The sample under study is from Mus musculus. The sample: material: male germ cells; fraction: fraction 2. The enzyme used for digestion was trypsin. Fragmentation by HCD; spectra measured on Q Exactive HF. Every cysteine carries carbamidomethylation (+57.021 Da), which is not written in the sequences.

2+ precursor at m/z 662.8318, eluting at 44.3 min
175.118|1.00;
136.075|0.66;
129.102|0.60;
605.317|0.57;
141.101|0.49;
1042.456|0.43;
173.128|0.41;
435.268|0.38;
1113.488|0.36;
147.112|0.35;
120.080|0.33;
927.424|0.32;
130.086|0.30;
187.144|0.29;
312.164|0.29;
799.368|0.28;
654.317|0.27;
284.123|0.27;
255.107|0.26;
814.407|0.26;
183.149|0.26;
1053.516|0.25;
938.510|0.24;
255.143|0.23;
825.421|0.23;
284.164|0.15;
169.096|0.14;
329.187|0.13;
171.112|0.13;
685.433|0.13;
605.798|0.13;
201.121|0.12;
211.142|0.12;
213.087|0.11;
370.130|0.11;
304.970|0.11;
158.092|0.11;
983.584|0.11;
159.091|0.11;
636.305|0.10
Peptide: DRDIYYGIGPR
ID confidence: firm, 99%
Modified residues: none
Error: -6.1 ppm
Matched intensity: 39%
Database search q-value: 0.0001
Observed mass: 1323.649 Da
Fragment matches: 175.12: y1 +R | 329.19: y3 +GP | 825.42: y7 | 938.51: y8 +I | 605.32: y10^2 +RD | 1053.52: b9 | 158.09: y1-NH3 | 255.14: y2-NH3 | 312.16: y3-NH3 | 255.11: b2-NH3 | 370.13: b3-NH3 | 654.32: prec-NH3^2 | 136.08: imm(Y)